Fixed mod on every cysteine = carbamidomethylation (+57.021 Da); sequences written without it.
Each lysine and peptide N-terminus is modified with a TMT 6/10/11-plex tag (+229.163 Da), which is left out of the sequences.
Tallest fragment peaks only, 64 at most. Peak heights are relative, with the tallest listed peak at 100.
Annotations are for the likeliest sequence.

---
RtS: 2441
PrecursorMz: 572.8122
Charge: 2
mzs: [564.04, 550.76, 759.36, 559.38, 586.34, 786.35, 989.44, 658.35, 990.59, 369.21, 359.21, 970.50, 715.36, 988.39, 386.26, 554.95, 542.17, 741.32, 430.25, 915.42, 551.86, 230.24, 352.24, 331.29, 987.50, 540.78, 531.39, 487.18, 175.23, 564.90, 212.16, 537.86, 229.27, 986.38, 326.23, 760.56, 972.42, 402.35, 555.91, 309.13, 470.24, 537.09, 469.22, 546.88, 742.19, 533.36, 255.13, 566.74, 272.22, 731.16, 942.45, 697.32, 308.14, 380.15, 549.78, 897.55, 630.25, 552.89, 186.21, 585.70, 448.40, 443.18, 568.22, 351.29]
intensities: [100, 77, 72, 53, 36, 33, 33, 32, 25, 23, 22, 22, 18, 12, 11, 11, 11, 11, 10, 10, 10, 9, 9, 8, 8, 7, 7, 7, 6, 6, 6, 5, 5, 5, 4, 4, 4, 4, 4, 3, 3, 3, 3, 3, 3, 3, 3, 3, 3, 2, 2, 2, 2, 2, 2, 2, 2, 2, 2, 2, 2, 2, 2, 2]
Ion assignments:
  175.23 y1
  386.26 y3
  487.18 y4
  586.34 y5
  715.36 y6
  786.35 y7
  359.21 b1
  430.25 b2
  559.38 b3
  658.35 b4
  759.36 b5
  970.50 b7
  272.22 y2-NH3
  369.21 y3-NH3
  469.22 y4-H2O
  470.24 y4-NH3
  697.32 y6-H2O
  741.32 b5-H2O
  331.29 a1
  402.35 a2
  531.39 a3
  942.45 a7
  564.04 precursor-H2O 2+
  742.19 b5-H2O isotope
  760.56 b5 isotope
Matches:
#1 EAEVTPNR | 99%
Modifications: only the fixed ones; Chemical formula: C45[13C]4H82N13[15N]O17; Monoisotopic mass: 1143.6087 Da; Error: +1.0 ppm; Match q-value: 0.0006; Source protein: ARM repeat superfamily protein (PAPYR_868, A0ABQ8UY07); Residues whose order the peaks leave open: P6-N7

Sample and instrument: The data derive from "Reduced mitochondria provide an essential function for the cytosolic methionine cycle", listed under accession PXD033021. Derived from Paratrimastix pyriformis. Experimental condition: material: cells; tmt channels: differential centrifugation subcellular fractions (LOPIT). Digestion: trypsin. Instrument used: Orbitrap Fusion. Fragmentation used: CID. Fragments were measured at unit resolution, so match them within 0.5 m/z.